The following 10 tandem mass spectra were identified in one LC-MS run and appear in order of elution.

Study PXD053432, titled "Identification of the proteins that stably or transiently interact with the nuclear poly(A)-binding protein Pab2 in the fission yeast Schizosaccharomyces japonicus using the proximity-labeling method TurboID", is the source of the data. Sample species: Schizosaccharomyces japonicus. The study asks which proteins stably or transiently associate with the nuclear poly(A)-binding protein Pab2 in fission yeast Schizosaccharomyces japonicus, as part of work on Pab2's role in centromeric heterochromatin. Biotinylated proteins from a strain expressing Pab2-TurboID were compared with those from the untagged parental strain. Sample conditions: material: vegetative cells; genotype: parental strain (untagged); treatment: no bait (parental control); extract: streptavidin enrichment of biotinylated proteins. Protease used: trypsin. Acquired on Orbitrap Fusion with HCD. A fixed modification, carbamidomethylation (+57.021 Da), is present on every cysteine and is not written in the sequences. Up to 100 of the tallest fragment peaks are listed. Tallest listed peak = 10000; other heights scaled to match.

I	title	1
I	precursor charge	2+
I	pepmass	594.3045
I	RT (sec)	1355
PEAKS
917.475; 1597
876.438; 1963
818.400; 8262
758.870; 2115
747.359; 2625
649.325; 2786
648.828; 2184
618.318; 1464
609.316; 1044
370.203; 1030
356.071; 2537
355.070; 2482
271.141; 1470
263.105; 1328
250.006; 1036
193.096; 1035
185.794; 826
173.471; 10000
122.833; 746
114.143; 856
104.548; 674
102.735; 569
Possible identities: {"GVNVAENEVTR": "probable"}
Modified residues: none; Precursor error: +0.2 ppm; Stretches of unproven order: G1-N3, N7-R11
Peak identities: y7 818.40, y6 747.36, y8 917.48, b3 271.14, y5 618.32, b4 370.20

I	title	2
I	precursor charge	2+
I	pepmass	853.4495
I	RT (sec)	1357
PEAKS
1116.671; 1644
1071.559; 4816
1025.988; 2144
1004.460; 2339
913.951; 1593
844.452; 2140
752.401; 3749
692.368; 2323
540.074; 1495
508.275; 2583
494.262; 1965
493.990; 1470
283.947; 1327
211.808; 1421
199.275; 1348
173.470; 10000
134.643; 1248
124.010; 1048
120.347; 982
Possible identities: {"TTVGYIGGHKPTPSYK": "probable"}
Modified residues: none; Precursor error: +0.5 ppm; Stretches of unproven order: V3-I6, G8-T12, P13-K16
Peak identities: y10 1071.56, y14^2+ 752.40, b7 692.37, p-H2O^2+ 844.45, y4 494.26

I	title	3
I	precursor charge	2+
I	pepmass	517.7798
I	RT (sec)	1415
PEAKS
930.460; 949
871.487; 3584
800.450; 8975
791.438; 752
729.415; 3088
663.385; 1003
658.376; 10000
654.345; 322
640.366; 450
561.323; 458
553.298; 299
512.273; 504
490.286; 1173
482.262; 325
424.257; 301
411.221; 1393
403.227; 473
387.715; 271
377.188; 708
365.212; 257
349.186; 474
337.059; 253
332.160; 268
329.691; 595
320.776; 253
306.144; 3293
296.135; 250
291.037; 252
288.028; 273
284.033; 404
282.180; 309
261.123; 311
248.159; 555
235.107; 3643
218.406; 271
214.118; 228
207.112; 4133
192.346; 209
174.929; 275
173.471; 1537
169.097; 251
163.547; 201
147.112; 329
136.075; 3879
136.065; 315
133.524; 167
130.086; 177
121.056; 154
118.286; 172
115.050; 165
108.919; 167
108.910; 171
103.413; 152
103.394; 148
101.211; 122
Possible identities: {"YAAAPALETK": "secure"}
Modified residues: none; Precursor error: +0.6 ppm; Stretches of unproven order: L7-E8
Peak identities: y6 658.38, y8 800.45, a2 207.11, Y immonium 136.08, b2 235.11, y9 871.49, b3 306.14, y7 729.42, PALE internal 411.22, y4 490.29, y6^2+ 329.69, y2 248.16, PALET internal 512.27, y5 561.32, y6-H2O 640.37, y1 147.11, PAL internal 282.18, y7^2+ 365.21, AP internal 169.10, AAA internal 214.12, y1-NH3 130.09

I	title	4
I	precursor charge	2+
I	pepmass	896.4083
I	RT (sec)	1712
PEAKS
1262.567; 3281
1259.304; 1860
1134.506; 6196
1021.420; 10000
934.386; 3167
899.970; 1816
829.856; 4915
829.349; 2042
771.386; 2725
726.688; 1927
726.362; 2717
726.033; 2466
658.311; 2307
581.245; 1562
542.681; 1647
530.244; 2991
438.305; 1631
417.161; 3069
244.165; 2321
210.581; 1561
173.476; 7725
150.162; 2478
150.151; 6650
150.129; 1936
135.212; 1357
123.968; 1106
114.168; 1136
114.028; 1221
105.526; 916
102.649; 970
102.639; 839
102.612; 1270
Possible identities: {"DTAELQISDDQM(ox)ANPK": "probable"}
Modified residues: oxidation on M12; Precursor error: +1.6 ppm; Stretches of unproven order: D1-E4, D9-N14, P15-K16
Peak identities: y9 1021.42, y10 1134.51, y11 1262.57, y8 934.39, b4 417.16, b5 530.24, b7 771.39, y2 244.17

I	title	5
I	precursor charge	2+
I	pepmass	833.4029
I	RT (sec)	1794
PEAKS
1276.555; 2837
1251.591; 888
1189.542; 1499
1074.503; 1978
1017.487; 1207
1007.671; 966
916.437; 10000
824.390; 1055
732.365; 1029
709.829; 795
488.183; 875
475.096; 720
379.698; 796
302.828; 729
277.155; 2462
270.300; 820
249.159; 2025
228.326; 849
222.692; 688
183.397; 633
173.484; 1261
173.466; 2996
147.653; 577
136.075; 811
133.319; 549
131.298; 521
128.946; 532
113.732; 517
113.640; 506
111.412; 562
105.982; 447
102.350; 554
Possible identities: {"YLLSDGTPEQQESAK": "probable"}
Modified residues: none; Precursor error: +1.1 ppm; Stretches of unproven order: Y1-L2, P8-K15
Peak identities: y8 916.44, y12 1276.56, b2 277.16, a2 249.16, y10 1074.50, y11 1189.54, y9 1017.49, p-H2O^2+ 824.39, b7-H2O 732.37, Y immonium 136.08

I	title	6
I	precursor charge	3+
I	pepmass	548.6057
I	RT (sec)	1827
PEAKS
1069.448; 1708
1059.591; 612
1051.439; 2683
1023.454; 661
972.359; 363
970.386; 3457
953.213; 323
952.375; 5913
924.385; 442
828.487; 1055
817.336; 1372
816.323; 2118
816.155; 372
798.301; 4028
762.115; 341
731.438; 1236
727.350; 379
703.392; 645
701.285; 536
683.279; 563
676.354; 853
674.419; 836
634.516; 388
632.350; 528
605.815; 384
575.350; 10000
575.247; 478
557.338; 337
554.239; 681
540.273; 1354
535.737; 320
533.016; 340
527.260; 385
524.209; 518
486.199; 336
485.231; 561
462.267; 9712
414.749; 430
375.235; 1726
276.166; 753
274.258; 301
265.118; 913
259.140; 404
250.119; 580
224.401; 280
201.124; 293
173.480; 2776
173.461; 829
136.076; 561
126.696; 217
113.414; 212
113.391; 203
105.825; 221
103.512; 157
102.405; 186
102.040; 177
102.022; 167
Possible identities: {"EYAAHEDPGVLSVTR": "secure"}
Modified residues: none; Precursor error: +0.1 ppm; Stretches of unproven order: E1-Y2, A3-E6, T14-R15
Peak identities: y5 575.35, y4 462.27, b9-H2O 952.38, b7-H2O 798.30, b9 970.39, b10-H2O 1051.44, b7 816.32, y3 375.24, b10 1069.45, y7 731.44, y8 828.49, a2 265.12, y13^2+ 676.35, y6 674.42, y2 276.17, b5-H2O 554.24, b6-H2O 683.28, Y immonium 136.08, b6 701.29, y8^2+ 414.75, y2-NH3 259.14, y5-H2O 557.34, LS internal 201.12

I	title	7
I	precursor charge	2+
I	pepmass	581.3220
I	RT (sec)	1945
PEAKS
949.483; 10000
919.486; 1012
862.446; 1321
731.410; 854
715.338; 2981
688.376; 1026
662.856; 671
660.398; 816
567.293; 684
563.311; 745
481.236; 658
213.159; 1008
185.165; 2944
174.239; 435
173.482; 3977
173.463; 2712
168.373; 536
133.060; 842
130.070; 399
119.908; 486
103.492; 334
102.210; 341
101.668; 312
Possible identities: {"VISSDSLEIAK": "probable"}
Modified residues: none; Precursor error: +0.5 ppm; Stretches of unproven order: V1-I2, S4-D5, S6-K11
Peak identities: y9 949.48, a2 185.17, y8 862.45, b2 213.16, y6 660.40

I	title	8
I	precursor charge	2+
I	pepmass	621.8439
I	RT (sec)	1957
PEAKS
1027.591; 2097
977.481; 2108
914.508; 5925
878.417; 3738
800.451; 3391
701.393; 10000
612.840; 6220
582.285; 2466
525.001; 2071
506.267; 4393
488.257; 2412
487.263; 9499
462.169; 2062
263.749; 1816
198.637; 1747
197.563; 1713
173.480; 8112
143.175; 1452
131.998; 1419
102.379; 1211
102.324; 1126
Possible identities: {"QSLNVTIPASGR": "probable"}
Modified residues: none; Precursor error: +0.4 ppm; Stretches of unproven order: Q1-S2, N4-V5, T6-I7, P8-R12
Peak identities: y7 701.39, y5 487.26, p-H2O^2+ 612.84, y9 914.51, y10 1027.59

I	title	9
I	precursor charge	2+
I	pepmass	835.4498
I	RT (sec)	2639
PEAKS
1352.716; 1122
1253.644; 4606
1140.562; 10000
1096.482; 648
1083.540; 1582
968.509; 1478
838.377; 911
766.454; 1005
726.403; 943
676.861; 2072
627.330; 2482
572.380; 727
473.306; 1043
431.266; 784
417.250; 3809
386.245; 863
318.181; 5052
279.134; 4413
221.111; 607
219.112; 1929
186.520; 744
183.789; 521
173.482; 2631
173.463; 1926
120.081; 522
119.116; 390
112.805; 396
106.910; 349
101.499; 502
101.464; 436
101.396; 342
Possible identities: {"AFVVIGDSDGHVGLGVK": "secure"}
Modified residues: none; Precursor error: +0.9 ppm; Stretches of unproven order: A1-F2, S8-D9, G10-H11, G13-K17
Peak identities: y12 1140.56, b3 318.18, y13 1253.64, b4 417.25, y13^2+ 627.33, y14^2+ 676.86, b2 219.11, y11 1083.54, y10 968.51, y14 1352.72, y5 473.31, y8 766.45, y15^2+ 726.40, y6 572.38, F immonium 120.08

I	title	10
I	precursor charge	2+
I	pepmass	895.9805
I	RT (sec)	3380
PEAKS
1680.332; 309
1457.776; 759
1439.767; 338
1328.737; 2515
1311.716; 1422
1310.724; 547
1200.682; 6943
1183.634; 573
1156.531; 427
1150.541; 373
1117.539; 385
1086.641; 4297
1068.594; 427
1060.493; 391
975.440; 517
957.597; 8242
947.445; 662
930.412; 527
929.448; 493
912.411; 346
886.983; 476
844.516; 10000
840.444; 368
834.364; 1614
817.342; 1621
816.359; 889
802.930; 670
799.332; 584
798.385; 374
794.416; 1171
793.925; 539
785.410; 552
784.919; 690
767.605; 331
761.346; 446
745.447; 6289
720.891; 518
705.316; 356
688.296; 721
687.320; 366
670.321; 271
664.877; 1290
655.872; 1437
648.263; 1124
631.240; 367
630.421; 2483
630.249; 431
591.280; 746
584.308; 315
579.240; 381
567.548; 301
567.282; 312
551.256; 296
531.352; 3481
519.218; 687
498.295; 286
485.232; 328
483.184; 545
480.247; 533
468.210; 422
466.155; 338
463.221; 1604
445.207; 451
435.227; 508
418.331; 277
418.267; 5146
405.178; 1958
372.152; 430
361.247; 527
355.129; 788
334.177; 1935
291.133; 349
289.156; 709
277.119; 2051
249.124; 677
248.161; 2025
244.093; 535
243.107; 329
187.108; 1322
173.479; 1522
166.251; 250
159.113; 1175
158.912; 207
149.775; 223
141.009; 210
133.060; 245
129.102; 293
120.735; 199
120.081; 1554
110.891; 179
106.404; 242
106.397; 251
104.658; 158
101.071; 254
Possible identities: {"SVFEQNEIVDVIGITK": "secure"}
Modified residues: none; Precursor error: +0.1 ppm; Stretches of unproven order: S1-V2, T15-K16
Peak identities: y8 844.52, y9 957.60, y11 1200.68, y7 745.45, y4 418.27, y10 1086.64, y5 531.35, y12 1328.74, y6 630.42, FE internal 277.12, y2 248.16, FEQ internal 405.18, b3 334.18, b7-NH3 817.34, b7 834.36, b4 463.22, F immonium 120.08, y12-H2O^2+ 655.87, y12-NH3 1311.72, b2 187.11, y12^2+ 664.88, a2 159.11, y14-NH3^2+ 794.42, b7-H2O 816.36, y13 1457.78, b5 591.28, b6-NH3 688.30, FEQN internal 519.22, FE-CO internal 249.12, y14^2+ 802.93, b8 947.45, y12-H2O 1310.72, y14-H2O^2+ 793.93, NE internal 244.09, y3 361.25, b8-NH3 930.41, y13-NH3^2+ 720.89, a4 435.23, b8-H2O 929.45, p-H2O^2+ 886.98, b4-H2O 445.21, EQN internal 372.15, b6-H2O 687.32, b6 705.32, y13-H2O 1439.77, QN internal 243.11, y1-H2O 129.10, Q immonium 101.07